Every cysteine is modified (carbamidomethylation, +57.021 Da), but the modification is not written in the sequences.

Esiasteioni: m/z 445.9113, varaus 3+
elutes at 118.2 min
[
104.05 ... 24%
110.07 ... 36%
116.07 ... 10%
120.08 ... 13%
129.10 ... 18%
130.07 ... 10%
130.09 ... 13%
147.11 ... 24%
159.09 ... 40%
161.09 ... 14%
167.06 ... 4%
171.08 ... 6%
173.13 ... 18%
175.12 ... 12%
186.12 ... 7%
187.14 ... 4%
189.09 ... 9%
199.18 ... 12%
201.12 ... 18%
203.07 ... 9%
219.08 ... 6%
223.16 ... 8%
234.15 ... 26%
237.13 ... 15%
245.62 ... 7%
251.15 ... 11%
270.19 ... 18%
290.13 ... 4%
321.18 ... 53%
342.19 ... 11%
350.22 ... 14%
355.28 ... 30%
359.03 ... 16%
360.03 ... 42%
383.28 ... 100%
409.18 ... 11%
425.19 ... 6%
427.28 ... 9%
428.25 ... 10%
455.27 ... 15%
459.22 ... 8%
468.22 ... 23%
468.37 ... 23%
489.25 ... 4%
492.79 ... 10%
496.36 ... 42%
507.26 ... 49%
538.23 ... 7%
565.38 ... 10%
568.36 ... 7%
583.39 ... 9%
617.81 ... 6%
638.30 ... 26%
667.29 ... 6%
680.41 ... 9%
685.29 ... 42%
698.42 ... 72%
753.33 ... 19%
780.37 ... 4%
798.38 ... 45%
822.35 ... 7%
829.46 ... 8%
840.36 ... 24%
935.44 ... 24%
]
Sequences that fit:
1. RLLLSDMWSSK | 0.99
Modified residues: none; Formula: C59H98N16O17S; Precursor mass error: +7.8 ppm; Matched intensity: 62%; Bond coverage: 9 of 10; Protein: Plakophilin-1 (PKP1, Q13835); Location: 705-715; Order taken from the database: R1-L2
Labelled peaks: 104.05 -> Imm-M | 129.10 -> y1-H2O | 130.09 -> y1-NH3 | 147.11 -> y1 | 159.09 -> Imm-W | 161.09 -> y3²⁺ | 173.13 -> LS-CO internal | 201.12 -> LS internal | 203.07 -> SD internal | 234.15 -> y2 | 245.62 -> y4-NH3²⁺ | 270.19 -> b2 | 321.18 -> y3 | 355.28 -> a3 | 383.28 -> b3 | 468.22 -> y8-H2O²⁺ | 468.37 -> a4 | 489.25 -> y4-H2O | 496.36 -> b4 | 507.26 -> y4 | 565.38 -> b5-H2O | 583.39 -> b5 | 638.30 -> y5 | 680.41 -> b6-H2O | 698.42 -> b6 | 753.33 -> y6 | 822.35 -> y7-H2O | 829.46 -> b7 | 840.36 -> y7

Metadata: The sample comes from Homo sapiens. Conditions of this sample: material: stimulated saliva; extract: LysC and trypsin digest; method: nano-LC C18 reversed phase, Q Exactive HF, top12 DDA HCD. The peptide ions were fragmented by HCD.